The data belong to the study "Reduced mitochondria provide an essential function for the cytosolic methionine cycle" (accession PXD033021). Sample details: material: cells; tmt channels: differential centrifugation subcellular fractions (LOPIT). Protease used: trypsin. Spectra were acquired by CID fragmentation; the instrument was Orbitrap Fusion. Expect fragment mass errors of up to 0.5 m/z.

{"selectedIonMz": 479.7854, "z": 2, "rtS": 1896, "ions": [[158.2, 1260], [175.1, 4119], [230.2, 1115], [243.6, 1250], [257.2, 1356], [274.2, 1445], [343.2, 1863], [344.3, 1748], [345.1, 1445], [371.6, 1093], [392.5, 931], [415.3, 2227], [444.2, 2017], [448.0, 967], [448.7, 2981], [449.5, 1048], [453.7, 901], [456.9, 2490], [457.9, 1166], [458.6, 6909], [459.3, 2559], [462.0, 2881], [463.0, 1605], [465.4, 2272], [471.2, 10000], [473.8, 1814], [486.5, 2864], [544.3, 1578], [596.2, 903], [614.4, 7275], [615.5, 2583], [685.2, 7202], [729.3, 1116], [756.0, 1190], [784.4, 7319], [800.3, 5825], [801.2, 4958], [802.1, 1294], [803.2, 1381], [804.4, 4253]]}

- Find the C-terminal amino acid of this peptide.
  That is arginine (R).

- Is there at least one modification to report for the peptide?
  Yes, list a TMT 6/10/11-plex tag on the N-terminus.

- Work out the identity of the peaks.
  175.1 = y1 +R; 274.2 = y2 +V; 544.3 = y5 +AQA; 415.3 = b2 +[+229.1629]-NA; 614.4 = b4 +AQ; 685.2 = b5 +A; 784.4 = b6 +V; 257.2 = y2-NH3; 471.2 = precursor-H2O 2+

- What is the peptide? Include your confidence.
  #1 [+229.1629]-NAAQAVR 99%